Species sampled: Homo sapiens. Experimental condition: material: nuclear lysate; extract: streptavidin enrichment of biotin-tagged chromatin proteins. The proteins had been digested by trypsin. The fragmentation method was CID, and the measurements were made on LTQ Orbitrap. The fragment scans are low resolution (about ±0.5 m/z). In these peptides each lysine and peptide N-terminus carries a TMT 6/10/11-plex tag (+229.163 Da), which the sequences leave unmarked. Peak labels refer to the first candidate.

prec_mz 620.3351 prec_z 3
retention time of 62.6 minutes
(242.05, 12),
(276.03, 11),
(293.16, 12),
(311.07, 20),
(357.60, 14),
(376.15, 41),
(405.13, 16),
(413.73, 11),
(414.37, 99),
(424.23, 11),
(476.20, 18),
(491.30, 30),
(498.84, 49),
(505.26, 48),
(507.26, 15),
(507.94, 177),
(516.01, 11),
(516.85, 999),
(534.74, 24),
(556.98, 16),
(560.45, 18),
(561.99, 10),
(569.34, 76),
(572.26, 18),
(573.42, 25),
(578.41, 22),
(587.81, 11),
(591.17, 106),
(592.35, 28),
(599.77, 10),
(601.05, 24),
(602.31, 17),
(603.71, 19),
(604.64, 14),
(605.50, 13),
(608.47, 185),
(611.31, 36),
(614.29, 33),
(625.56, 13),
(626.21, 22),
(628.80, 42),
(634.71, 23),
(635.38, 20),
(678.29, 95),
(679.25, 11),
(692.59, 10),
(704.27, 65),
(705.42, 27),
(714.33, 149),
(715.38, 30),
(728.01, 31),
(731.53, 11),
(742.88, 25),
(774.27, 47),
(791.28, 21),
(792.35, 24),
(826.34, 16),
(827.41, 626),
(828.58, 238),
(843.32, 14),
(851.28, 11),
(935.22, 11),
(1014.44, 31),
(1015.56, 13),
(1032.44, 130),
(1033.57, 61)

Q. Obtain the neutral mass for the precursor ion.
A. 1857.983 Da, i.e. (m/z − 1.00728) × 3.

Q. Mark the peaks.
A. 591.17 = y5; 704.27 = y6; 791.28 = y7; 1032.44 = y10; 516.85 = y10^2; 714.33 = b4; 827.41 = b5; 414.37 = b5^2; 491.30 = b7^2; 534.74 = b8^2; 578.41 = b9^2; 634.71 = b10^2; 728.01 = b12^2; 792.35 = b13^2; 774.27 = y7-NH3; 1014.44 = y10-H2O; 507.94 = y10-H2O^2; 569.34 = b9-H2O^2; 614.29 = p-H2O^3; 592.35 = y5 13C; 705.42 = y6 13C; 715.38 = b4 13C; 828.58 = b5 13C; 1015.56 = y10-H2O 13C; 1033.57 = y10 13C

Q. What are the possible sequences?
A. {"IEELLPGSSIDAETR": 0.99}

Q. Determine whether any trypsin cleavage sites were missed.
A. No site was missed.